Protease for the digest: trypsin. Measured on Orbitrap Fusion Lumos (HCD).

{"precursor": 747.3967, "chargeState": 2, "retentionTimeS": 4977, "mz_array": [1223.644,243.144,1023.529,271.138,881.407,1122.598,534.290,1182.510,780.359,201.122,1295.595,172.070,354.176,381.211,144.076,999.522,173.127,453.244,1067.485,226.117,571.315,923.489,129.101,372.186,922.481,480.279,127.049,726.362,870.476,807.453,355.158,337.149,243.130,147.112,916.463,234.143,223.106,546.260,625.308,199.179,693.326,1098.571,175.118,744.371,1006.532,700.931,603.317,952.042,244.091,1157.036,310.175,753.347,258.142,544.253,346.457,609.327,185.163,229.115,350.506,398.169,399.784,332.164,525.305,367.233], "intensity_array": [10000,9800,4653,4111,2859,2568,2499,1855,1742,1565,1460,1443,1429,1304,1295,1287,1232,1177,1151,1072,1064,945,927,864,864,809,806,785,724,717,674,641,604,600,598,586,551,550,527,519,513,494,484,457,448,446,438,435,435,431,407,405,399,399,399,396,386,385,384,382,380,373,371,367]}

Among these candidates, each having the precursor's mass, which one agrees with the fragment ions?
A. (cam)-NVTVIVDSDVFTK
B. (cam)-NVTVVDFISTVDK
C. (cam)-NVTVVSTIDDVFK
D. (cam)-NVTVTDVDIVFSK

(D)
The number of matched b and y ions is 8 for A, 7 for B, 7 for C and 12 for D.

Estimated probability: 0.85
Peak assignments: 1223.644 y11, 243.144 a2, 1023.529 y9, 271.138 b2, 1122.598 y10, 201.122 VT internal, 172.070 b1, 354.176 b3-H2O, 381.211 y3, 144.076 a1, 173.127 VT-CO internal, 453.244 b4-H2O, 923.489 y8 M+1, 129.101 y1-H2O, 372.186 b3, 922.481 y8, 480.279 y4, 807.453 y7, 355.158 b3-NH3, 147.112 y1, 234.143 y2, 603.317 y11-H2O 2+, 229.115 DI internal